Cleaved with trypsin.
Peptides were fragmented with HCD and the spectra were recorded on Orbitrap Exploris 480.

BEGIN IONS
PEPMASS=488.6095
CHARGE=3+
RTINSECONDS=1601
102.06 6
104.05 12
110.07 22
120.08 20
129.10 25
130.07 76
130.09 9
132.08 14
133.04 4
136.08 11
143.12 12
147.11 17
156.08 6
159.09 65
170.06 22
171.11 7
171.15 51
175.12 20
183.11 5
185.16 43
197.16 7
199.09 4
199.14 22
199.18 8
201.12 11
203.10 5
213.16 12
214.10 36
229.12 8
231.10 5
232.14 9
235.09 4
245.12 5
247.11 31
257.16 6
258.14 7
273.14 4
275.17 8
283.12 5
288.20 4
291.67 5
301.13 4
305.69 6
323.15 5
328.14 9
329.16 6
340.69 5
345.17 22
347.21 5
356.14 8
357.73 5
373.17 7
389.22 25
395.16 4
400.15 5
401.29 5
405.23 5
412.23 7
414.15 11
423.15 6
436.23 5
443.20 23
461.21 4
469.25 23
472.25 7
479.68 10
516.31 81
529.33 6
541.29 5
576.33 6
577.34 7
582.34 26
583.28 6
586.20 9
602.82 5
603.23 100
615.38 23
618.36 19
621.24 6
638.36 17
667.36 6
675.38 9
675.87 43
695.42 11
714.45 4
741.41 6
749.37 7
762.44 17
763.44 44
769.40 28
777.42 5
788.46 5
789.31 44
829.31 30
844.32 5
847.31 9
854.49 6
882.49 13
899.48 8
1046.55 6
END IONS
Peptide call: LDGRPVMIIGHQK (99%)
Modifications: none | Calculated mass: 1462.8079 Da | Intensity explained: 22% | Bond coverage: 9 of 12 | Order not shown by the fragments: G3-V6
Assigned peaks: Imm-M (104.05) | Imm-H (110.07) | y1-18 (129.10) | y1-17 (130.09) | y1 (147.11) | a2 (201.12) | b2 (229.12) | y2-18 (257.16) | a3 (258.14) | y2 (275.17) | y5^2+ (291.67) | y3 (412.23) | y4 (469.25) | y5 (582.34) | y11^2+ (618.36) | b6 (638.36) | y12-17^2+ (667.36) | y12^2+ (675.87) | y6 (695.42) | a7 (741.41) | b7 (769.40) | a8 (854.49) | b8 (882.49)